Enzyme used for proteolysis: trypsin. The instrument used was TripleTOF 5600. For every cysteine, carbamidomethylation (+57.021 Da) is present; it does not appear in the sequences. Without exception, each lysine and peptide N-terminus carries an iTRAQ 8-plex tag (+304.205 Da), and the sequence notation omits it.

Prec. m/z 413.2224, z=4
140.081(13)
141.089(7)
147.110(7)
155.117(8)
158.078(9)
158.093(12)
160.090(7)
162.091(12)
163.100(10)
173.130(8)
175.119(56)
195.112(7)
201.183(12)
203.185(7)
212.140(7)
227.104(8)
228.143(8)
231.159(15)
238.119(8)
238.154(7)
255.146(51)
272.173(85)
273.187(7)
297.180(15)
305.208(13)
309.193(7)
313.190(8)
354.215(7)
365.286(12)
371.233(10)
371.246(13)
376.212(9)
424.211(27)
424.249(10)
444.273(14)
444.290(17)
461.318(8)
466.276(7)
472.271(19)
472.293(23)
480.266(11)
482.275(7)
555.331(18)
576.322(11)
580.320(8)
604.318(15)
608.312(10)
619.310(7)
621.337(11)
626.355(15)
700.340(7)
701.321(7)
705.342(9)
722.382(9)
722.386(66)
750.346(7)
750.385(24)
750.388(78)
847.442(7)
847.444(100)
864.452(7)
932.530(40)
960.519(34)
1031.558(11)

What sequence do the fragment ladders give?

The precursor appears at m/z 413.2224 with charge 4+; its neutral mass is 1648.860 Da.

Here is the y series, read from the C-terminus and starting from water plus a proton (19.018):
y1 175.119: +156.101 = R
y2 272.173: +97.054 = P
y3 371.246: +99.073 = V
y4 472.293: +101.047 = T
From the end of the y ladder to the whole peptide (MH+): 1177.57 = unidentified residues

Reading the b ions from the N-terminus, with a proton (1.007) as the start:
b1 461.318: +460.311 = R with the terminal +304.21
b2 621.337: +160.019 = C(+57.02)
b3 750.388: +129.051 = E
b4 847.442: +97.054 = P
b5 960.519: +113.077 = L/I
b6 1031.558: +71.039 = A

Joining the ladders at b 1031.558 and y 472.293: 147.02 = M(+15.99)

We match the spectrum to RCEPIAM[Oxidation]TVPR, calculated mass 1648.870 Da. Telling L from I takes more than these masses.

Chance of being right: 99%
Matched peaks: 272.173 is y2, 750.388 is b3, 722.386 is a3, 175.119 is y1, 255.146 is y2-NH3, 932.530 is a5, 960.519 is b5, 472.293 is y4, 604.318 is b2-NH3, 231.159 is b1++, 371.246 is y3, 158.093 is y1-NH3, 621.337 is b2, 1031.558 is b6, 461.318 is b1, 227.104 is int(EP), 354.215 is y3-NH3, 847.442 is b4